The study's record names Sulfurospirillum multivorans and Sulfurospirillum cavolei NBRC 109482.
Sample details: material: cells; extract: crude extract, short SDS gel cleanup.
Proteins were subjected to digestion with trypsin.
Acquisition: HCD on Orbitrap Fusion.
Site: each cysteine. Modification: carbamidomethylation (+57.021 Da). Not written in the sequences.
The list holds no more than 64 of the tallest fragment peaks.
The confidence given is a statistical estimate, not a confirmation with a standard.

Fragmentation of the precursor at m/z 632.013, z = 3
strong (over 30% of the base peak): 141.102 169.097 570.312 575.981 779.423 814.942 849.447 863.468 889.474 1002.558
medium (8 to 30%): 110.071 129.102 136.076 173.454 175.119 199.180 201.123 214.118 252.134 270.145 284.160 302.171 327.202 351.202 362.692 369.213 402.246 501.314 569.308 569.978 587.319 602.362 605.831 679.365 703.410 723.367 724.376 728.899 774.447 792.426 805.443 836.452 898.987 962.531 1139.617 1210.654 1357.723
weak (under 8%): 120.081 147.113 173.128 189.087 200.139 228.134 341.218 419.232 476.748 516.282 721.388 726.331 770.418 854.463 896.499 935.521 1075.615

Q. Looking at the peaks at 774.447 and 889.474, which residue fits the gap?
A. Gap: 115.027 | Match: aspartate (D) | Residue mass: 115.027

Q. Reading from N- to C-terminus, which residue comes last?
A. Arginine (R).

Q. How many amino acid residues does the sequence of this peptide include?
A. 18 amino acid residues.

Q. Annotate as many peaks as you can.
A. y1+ (175.119); y3+ (402.246); y4+ (501.314); y5+ (602.362); y6+ (703.410); y7+ (774.447); y8+ (889.474); y9+ (1002.558); y10+ (1139.617); y10++ (570.312); y11+ (1210.654); y11++ (605.831); y12+ (1357.723); y12++ (679.365); y13++ (728.899); y14++ (779.423); y15++ (814.942); y16++ (863.468); y16+++ (575.981); y17++ (898.987); b2+ (169.097); y14-H2O++ (770.418); y16-H2O++ (854.463); a2+ (141.102); internal TV-CO (173.128); internal LN-CO (200.139); internal TV (201.123); internal LN (228.134); internal PAT-H2O (252.134); internal PAT (270.145); internal TTV-H2O (284.160); internal TTV (302.171); internal VLN (327.202); internal PATV (369.213); internal ATVF (419.232); internal PATVF (516.282); internal PATVFA (587.319); imm. H (110.071); imm. F (120.081)

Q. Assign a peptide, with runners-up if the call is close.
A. PAPATVFAHLDATTVLNR - 99%